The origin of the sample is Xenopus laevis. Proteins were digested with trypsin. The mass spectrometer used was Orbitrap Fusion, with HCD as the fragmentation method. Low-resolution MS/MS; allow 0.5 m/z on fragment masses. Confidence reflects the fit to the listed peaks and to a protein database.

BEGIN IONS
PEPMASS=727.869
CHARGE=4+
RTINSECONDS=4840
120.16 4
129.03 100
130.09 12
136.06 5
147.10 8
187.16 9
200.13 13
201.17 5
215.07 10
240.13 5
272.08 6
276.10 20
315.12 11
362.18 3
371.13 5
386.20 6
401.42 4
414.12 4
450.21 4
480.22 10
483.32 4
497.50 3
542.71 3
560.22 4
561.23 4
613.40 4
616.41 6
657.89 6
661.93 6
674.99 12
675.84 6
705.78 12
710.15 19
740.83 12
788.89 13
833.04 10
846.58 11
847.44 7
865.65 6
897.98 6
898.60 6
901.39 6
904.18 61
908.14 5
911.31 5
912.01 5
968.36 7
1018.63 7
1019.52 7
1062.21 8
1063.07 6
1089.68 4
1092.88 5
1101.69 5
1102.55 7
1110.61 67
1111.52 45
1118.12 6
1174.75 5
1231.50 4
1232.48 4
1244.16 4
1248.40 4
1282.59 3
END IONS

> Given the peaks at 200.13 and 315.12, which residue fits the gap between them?
The match is aspartate (D): gap 114.99, residue mass 115.03.

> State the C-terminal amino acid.
K, that is, lysine.

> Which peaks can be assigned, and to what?
y1-H2O at 129.03, y19²⁺ at 1110.61, y23³⁺ at 904.18, y2 at 276.10, b2 at 200.13, y13²⁺ at 788.89, y19³⁺ at 740.83, y11²⁺ at 674.99, y14²⁺ at 846.58, b3 at 315.12, y4 at 480.22, y1 at 147.10, y18²⁺ at 1062.21, y17²⁺ at 1018.63, a4 at 386.20, y20²⁺ at 1174.75, F immonium at 120.16, b5 at 561.23, b4 at 414.12

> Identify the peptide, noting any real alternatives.
AKDVFKPSTNEDLDELLRVEEGFEK (very strong)

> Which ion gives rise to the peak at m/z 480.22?
m/z 480.22, ion y4, the last 4 residues (GFEK), charge 1+.

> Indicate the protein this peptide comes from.
LOC443656 protein (LOC443656, Q6GNJ0), residues 297 to 321 (other genes whose proteins hold it: 1).

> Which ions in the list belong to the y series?
y1, y2, y4, y11, y13, y14, y17, y18, y19, y20 and y23.

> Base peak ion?
Ion: y1-H2O. m/z: 129.03. Corresponds to the last residue (K), charge 1+ after loss of water.